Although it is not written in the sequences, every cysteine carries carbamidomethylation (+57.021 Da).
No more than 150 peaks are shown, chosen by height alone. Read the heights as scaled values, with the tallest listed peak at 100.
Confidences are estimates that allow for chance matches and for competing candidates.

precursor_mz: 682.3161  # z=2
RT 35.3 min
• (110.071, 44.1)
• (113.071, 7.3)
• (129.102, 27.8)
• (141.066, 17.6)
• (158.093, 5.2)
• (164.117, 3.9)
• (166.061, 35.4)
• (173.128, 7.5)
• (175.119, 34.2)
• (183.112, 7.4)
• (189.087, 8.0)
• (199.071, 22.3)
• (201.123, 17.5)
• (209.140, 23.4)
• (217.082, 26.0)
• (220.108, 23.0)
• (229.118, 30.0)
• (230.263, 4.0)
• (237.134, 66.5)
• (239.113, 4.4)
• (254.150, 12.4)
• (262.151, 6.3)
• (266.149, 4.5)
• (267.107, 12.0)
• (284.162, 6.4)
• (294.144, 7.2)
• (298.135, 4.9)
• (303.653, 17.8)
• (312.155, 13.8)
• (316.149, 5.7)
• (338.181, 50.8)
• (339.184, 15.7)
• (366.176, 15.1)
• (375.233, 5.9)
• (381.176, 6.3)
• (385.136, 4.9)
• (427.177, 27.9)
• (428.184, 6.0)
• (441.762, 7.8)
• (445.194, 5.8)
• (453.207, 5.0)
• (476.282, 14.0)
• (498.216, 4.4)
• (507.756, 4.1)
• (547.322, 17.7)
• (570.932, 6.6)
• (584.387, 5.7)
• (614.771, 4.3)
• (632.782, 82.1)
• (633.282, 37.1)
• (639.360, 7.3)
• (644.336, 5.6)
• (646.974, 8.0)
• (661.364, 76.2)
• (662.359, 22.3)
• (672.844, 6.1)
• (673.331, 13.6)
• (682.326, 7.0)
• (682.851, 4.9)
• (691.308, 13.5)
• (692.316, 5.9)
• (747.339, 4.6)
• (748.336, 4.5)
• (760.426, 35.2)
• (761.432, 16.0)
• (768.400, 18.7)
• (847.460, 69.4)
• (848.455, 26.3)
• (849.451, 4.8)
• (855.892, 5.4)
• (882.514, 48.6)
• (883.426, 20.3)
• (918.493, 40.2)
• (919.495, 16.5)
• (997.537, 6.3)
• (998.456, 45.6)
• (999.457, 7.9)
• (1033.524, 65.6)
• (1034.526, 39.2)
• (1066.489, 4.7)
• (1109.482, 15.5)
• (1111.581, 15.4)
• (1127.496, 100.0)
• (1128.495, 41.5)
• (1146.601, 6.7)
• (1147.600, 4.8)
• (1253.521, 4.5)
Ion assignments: {"175.119": "y1 +R", "639.360": "y5", "768.400": "y6 +E", "883.426": "y7 +D", "998.456": "y8 +D", "1127.496": "y9 +E", "632.782": "y10^2 +H", "237.134": "b2 +VH", "366.176": "b3 +E", "158.093": "y1-NH3", "1109.482": "y9-H2O", "209.140": "a2", "338.181": "a3", "110.071": "immonium H", "339.184": "a3 isotope", "633.282": "y10^2 isotope", "999.457": "y8 isotope", "1128.495": "y9 isotope"}
Possible peptides:
1) VHEDDEFVAFR - very strong
Elemental formula: C61H86N16O20; Calculated monoisotopic mass: 1362.6204 Da; Mass error: -2.0 ppm; Cleavages seen: 7 of 10; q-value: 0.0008; Neutral mass: 1362.618 Da
Further peaks fit a co-eluting peptide: ESIDASVNATLSR, 2+, precursor 681.85. Ions: b2 217.082, y2 262.151, y3 375.233, b4 445.194, y4 476.282, y5 547.322, y6 661.364, y7 760.426, y8 847.460, y9 918.493, y10 1033.524, y11 1146.601

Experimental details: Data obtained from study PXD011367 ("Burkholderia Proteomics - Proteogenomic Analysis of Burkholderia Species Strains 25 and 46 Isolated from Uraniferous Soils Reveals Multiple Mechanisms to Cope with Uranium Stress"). Origin (species): Burkholderia sp. H5.7(2011). Sample details: strain: SRS-46; genome: SAMN08567954; material: cells; treatment: untreated (no uranium); dose: 0 µM uranium; time: 1 day; medium: 4 M medium with 0.04% yeast extract. Enzyme used for proteolysis: trypsin. Spectra were acquired on Q Exactive.